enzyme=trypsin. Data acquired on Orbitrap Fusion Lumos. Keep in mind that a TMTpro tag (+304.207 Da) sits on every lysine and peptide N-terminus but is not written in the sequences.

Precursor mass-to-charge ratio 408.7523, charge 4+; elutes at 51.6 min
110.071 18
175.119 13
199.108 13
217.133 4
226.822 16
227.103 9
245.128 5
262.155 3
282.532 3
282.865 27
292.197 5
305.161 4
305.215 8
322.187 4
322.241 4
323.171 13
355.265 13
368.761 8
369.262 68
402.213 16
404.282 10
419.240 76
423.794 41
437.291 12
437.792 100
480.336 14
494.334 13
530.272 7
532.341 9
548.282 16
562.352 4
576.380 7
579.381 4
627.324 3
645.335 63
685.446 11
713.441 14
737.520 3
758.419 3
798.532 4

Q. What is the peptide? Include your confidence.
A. KHLPEPFR (confidence 0.99)

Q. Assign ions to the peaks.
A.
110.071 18 Imm-H
175.119 13 y1
199.108 13 int PE-CO
217.133 4 int PF-CO
226.822 16 ?
227.103 9 int PE
245.128 5 int PF
262.155 3 ?
282.532 3 ?
282.865 27 ?
292.197 5 b2+++
305.161 4 y2-NH3
305.215 8 intact tag
322.187 4 y2
322.241 4 ?
323.171 13 y5++
355.265 13 ?
368.761 8 ?
369.262 68 b1++
402.213 16 y3-NH3
404.282 10 ?
419.240 76 y3
423.794 41 ?
437.291 12 ?
437.792 100 b2++
480.336 14 ?
494.334 13 b3++
530.272 7 y4-H2O
532.341 9 ?
548.282 16 y4
562.352 4 ?
576.380 7 ?
579.381 4 ?
627.324 3 y5-H2O
645.335 63 y5
685.446 11 ?
713.441 14 ?
737.520 3 b1
758.419 3 y6
798.532 4 ?